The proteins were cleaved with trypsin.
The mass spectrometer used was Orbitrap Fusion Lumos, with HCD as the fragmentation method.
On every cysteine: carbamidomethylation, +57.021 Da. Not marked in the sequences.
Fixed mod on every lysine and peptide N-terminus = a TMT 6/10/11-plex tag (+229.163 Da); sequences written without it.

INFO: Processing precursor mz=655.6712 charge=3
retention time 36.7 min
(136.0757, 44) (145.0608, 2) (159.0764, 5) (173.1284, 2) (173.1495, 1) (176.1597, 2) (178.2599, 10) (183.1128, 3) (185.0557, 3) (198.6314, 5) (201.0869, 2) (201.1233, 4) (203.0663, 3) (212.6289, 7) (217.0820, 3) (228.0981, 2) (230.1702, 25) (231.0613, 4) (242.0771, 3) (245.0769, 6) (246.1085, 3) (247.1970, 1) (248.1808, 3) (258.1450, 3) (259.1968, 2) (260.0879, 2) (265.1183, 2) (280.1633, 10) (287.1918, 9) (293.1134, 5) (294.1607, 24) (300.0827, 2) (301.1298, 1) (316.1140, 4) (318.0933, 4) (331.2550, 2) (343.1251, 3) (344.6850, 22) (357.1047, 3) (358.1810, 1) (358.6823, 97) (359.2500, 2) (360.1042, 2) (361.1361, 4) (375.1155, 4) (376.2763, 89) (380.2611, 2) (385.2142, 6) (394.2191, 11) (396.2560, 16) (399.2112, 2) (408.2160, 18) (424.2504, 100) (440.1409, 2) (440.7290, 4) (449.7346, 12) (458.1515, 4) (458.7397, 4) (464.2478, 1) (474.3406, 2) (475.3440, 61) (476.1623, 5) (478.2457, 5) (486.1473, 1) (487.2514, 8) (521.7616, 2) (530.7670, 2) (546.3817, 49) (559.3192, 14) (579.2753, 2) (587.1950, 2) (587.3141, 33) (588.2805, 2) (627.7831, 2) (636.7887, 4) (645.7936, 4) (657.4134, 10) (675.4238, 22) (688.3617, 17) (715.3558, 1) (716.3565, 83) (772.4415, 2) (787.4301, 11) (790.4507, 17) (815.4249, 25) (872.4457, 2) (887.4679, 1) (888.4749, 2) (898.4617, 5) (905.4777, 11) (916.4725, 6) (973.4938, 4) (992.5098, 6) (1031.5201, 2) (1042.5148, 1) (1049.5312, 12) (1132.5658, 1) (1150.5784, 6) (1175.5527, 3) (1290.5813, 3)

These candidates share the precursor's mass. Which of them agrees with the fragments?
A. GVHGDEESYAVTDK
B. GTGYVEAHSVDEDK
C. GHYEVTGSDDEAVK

Choice C (GHYEVTGSDDEAVK).

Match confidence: confident, 99%
Annotated peaks:
| m/z | ion |
|---|---|
| 376.2763 | y(1) |
| 475.3440 | y(2) |
| 546.3817 | y(3) |
| 675.4238 | y(4) |
| 790.4507 | y(5) |
| 905.4777 | y(6) |
| 992.5098 | y(7) |
| 1049.5312 | y(8) |
| 1150.5784 | y(9) |
| 287.1918 | b(1) |
| 424.2504 | b(2) |
| 212.6289 | b(2)(2+) |
| 587.3141 | b(3) |
| 294.1607 | b(3)(2+) |
| 716.3565 | b(4) |
| 358.6823 | b(4)(2+) |
| 815.4249 | b(5) |
| 408.2160 | b(5)(2+) |
| 916.4725 | b(6) |
| 458.7397 | b(6)(2+) |
| 973.4938 | b(7) |
| 487.2514 | b(7)(2+) |
| 530.7670 | b(8)(2+) |
| 1175.5527 | b(9) |
| 588.2805 | b(9)(2+) |
| 1290.5813 | b(10) |
| 645.7936 | b(10)(2+) |
| 359.2500 | y(1)-NH3 |
| 657.4134 | y(4)-H2O |
| 772.4415 | y(5)-H2O |
| 887.4679 | y(6)-H2O |
| 1031.5201 | y(8)-H2O |
| 1132.5658 | y(9)-H2O |
| 399.2112 | b(5)-H2O(2+) |
| 898.4617 | b(6)-H2O |
| 449.7346 | b(6)-H2O(2+) |
| 478.2457 | b(7)-H2O(2+) |
| 1042.5148 | b(8)-H2O |
| 521.7616 | b(8)-H2O(2+) |
| 579.2753 | b(9)-H2O(2+) |
| 636.7887 | b(10)-H2O(2+) |
| 259.1968 | a(1) |
| 396.2560 | a(2) |
| 559.3192 | a(3) |
| 688.3617 | a(4) |
| 787.4301 | a(5) |
| 888.4749 | a(6) |
| 145.0608 | internal-GS |
| 159.0764 | internal-TG |
| 173.1284 | internal-VT-CO |
| 183.1128 | internal-VT-H2O |
| 185.0557 | internal-SD-H2O |
| 201.0869 | internal-EA |
| 201.1233 | internal-VT |
| 203.0663 | internal-SD |
| 217.0820 | internal-DE-CO |
| 228.0981 | internal-TGS-H2O |
| 231.0613 | internal-DD |
| 242.0771 | internal-GSD-H2O |
| 245.0769 | internal-DE |
| 246.1085 | internal-TGS |
| 258.1450 | internal-VTG |
| 260.0879 | internal-GSD |
| 265.1183 | internal-YE-CO |
| 293.1134 | internal-YE |
| 300.0827 | internal-SDD-H2O |
| 301.1298 | internal-HY |
| 316.1140 | internal-DEA |
| 318.0933 | internal-SDD |
| 360.1042 | internal-DDE |
| 361.1361 | internal-TGSD |
| 375.1155 | internal-GSDD |
| 136.0757 | Y immonium |
| 230.1702 | whole tag |